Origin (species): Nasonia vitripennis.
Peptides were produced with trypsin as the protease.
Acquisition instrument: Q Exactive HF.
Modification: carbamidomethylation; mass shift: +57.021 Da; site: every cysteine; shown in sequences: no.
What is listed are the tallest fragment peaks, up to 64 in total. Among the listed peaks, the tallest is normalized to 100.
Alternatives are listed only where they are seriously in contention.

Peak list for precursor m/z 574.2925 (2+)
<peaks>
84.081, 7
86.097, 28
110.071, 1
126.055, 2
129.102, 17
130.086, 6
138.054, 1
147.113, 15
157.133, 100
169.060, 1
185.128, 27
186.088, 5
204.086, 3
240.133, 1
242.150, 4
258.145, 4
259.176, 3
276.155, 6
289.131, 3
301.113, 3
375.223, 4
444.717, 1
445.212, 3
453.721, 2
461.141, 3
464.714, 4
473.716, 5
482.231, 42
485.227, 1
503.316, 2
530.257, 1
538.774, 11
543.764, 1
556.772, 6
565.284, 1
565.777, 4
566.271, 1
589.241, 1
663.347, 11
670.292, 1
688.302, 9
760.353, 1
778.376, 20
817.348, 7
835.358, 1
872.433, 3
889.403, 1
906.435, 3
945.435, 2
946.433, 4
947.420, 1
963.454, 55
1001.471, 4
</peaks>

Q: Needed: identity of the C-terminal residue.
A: The residue is lysine (K).

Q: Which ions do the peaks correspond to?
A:
| m/z | ion |
|---|---|
| 147.11 | y1 +K |
| 276.16 | y2 +E |
| 375.22 | y3 +V |
| 503.32 | y4 +K |
| 663.35 | y5 +C |
| 778.38 | y6 +D |
| 906.44 | y7 +Q |
| 453.72 | y7^2+ |
| 963.45 | y8 +G |
| 482.23 | y8^2+ |
| 538.77 | y9^2+ +I |
| 185.13 | b2 +AI |
| 242.15 | b3 +G |
| 872.43 | b8 |
| 1001.47 | b9 +E |
| 129.10 | y1-18 |
| 130.09 | y1-17 |
| 258.15 | y2-18 |
| 889.40 | y7-17 |
| 444.72 | y7-18^2+ |
| 445.21 | y7-17^2+ |
| 946.43 | y8-17 |
| 473.72 | y8-17^2+ |
| 530.26 | y9-17^2+ |
| 157.13 | a2 |
| 565.28 | prec-18^2+ |
| 565.78 | prec-17^2+ |
| 186.09 | int. GQ |
| 289.13 | int. CK |
| 301.11 | int. GQD |
| 461.14 | int. GQDC |
| 84.08 | immonium K-17 |
| 86.10 | immonium L/I |

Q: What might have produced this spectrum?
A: AIGQDCKVEK (confidence 99%)

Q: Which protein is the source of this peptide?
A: VWFC domain-containing protein (A0A7M7IMN5), residues 92 to 101 (other genes whose proteins hold it: 1).

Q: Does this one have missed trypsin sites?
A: It contains 1, located after K7.